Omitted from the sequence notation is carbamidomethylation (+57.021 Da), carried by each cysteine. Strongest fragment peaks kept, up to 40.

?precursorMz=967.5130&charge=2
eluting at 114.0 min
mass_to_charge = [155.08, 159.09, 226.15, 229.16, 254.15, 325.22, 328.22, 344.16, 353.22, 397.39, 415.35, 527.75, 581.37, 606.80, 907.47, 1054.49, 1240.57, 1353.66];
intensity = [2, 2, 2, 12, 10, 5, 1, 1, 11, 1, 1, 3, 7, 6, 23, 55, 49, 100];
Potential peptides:
- ALEQGHTVAM[Oxidation]WIPGVVPL 0.85
- anything else 0.15
Molecular formula: C89H140N22O24S
Precursor error: -0.9 ppm
Share of listed intensity explained: 94%
Measured neutral mass: 1933.011 Da
Termini: one end was not made by the enzyme
Stretches of unproven order: A1-A9, P13-V15, P17-L18
Ion assignments:
155.08  internal-PG
159.09  immonium W
229.16  y_2+
254.15  internal-PGV
328.22  y_3+
353.22  internal-PGVV
527.75  b_10++
581.37  y_6+
907.47  b_9+
1054.49  b_10+
1240.57  b_11+
1353.66  b_12+

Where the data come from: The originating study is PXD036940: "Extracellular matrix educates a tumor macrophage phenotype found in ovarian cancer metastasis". Biological source: Homo sapiens. Sample conditions: clinical group: ovarian cancer metastasis; extract: ECM enrichment, urea solubilization, trypsin digest. The digest was prepared with trypsin. The mass spectrometer used for acquisition was Q Exactive.